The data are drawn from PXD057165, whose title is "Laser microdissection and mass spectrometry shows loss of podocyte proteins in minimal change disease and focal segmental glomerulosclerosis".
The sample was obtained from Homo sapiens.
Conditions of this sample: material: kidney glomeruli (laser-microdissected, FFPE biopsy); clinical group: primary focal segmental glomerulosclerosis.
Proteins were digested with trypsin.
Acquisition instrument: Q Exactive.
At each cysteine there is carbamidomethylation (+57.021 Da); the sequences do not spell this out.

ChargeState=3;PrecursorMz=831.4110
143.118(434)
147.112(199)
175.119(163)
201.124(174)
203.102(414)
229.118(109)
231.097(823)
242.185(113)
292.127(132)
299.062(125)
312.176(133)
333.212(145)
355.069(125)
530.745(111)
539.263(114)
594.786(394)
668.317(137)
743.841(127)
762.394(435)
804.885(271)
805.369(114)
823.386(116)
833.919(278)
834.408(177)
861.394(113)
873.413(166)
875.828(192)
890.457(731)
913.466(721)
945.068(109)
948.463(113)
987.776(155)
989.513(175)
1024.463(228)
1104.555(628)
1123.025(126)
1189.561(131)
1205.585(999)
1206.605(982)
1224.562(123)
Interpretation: unknown